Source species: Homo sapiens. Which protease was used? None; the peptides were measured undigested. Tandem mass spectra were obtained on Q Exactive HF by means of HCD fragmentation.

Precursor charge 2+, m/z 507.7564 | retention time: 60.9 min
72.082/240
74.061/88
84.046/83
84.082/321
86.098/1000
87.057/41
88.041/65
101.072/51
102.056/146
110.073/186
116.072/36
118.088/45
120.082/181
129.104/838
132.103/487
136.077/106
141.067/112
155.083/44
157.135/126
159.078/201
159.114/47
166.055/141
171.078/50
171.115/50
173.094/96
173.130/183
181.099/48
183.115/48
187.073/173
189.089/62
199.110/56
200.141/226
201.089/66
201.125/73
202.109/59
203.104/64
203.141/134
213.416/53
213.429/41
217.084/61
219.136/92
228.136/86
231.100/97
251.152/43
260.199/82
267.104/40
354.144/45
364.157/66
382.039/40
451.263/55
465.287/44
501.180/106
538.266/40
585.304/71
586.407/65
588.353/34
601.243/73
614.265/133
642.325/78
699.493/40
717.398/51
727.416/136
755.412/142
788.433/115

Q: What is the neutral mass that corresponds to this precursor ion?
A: The calculation (m/z − 1.00728) × 2 returns 1013.498 Da.

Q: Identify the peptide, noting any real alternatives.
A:
#1 SEHM(+15.99)LPTAL [99%]

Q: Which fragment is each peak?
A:
74.061: immonium T
84.046: immonium E-H2O
86.098: immonium L/I
102.056: immonium E
110.073: immonium H
132.103: y1
189.089: a2
203.141: y2
217.084: b2
354.144: b3
501.180: b4
614.265: b5
Probably co-isolated: GEELGRLKL, charge 2, m/z 507.81; its peaks: b2 187.073, y2 260.199, y5 586.407, b6 642.325, y6 699.493, b7 755.412